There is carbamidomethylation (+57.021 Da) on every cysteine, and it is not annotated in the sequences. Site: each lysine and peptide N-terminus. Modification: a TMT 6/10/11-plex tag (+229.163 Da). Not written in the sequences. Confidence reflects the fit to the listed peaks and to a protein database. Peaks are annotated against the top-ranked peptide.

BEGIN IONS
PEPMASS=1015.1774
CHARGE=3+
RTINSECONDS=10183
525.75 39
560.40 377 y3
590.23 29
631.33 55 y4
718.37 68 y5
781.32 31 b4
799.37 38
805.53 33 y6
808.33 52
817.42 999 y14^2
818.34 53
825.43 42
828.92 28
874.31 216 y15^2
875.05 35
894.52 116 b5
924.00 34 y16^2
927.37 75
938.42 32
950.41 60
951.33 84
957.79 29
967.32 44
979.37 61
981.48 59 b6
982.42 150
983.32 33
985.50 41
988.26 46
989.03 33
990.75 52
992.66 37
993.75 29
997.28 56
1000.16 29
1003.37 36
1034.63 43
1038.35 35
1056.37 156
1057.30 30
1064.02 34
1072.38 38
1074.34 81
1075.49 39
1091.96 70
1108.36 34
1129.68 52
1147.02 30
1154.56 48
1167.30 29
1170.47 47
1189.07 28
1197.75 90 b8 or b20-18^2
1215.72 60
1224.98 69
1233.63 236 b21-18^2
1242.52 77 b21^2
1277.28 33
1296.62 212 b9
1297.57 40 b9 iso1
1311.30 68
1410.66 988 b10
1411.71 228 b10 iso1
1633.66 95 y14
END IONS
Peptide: FLQYISSEVNPPSDETDSSSAPSK
Certainty: 0.99
PTMs: only the fixed ones | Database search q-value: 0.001 | Neutral mass: 3042.510 Da | Order taken from the database: F1-Y4, S7-E8, P11-S18, P22-K24

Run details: The sample was sourced from Homo sapiens. Sample conditions: run type: fraction series; strain: Jurkat; material: cells; health: T-cell acute lymphoblastic leukemia cell line; time: 4 hours; tmt channels: vehicle (DMSO) x3, ALV1 1 µM, ALV2 1 µM; fraction: 1. Proteins were cut into peptides with trypsin. The peptide ions were fragmented by CID; the mass spectrometer was Orbitrap Fusion Lumos. The fragment scans are low resolution (about ±0.5 m/z).